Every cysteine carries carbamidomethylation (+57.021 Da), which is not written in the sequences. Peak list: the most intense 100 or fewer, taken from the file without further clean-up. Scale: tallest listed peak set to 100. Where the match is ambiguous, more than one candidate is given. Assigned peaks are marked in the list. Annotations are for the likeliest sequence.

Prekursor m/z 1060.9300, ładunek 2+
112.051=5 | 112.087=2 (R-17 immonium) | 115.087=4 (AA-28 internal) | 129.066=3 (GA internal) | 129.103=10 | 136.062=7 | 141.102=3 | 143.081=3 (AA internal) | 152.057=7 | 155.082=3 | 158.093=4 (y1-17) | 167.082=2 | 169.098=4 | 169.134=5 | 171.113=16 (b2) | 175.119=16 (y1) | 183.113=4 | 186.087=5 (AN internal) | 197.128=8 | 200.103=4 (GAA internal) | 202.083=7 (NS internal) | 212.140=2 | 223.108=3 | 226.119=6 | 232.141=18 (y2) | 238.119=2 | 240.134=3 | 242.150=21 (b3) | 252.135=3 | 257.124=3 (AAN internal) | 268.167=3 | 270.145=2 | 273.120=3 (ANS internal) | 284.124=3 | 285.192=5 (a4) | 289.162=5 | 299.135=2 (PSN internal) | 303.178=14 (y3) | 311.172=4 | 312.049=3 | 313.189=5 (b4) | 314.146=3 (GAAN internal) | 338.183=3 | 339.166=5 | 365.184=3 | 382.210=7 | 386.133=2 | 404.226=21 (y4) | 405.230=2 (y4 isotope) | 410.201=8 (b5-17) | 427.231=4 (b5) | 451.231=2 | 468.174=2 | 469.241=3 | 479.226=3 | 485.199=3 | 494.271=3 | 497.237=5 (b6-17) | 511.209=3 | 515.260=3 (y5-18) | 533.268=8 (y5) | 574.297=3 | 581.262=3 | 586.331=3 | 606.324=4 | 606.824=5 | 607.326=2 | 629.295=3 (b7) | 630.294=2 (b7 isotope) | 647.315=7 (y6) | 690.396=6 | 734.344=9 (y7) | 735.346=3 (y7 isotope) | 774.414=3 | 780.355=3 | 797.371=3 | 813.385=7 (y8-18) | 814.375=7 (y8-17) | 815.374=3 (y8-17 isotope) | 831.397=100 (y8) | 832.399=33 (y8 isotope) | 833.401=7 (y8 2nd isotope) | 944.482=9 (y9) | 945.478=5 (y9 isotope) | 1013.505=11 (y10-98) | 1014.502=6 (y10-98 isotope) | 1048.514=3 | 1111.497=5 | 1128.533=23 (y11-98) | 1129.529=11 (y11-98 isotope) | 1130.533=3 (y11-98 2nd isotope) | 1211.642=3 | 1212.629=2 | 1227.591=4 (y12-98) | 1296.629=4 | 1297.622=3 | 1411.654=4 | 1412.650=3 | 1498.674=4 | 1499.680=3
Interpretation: LGAANSDS[Phospho]VDS[Phospho]LPSNETAGR
ID confidence: probable, 95%
Competing matches: LGAANS[Phospho]DSVDS[Phospho]LPSNETAGR, unlikely, 5%
Same sequence; the site is what is uncertain.
Mods: phosphorylation on S8 and phosphorylation on S11
Formula: C78H131N25O40P2
Calculated monoisotopic mass: 2119.8460 Da
Explained intensity: 68%
Protein match: Oxysterol binding protein (NCU04610, Q1K6B0)

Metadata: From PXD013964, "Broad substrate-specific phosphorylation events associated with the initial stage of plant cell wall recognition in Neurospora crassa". Species of origin: Neurospora crassa. Recorded for this sample: strain: FGSC 2489; genotype: wild type; medium: Vogel's salts, pre-grown on 2% sucrose; treatment: D-xylose; dose: 2 mM; time: 2 minute; extract: IMAC phosphopeptide enrichment. Protein cleavage by trypsin. Run on Q Exactive.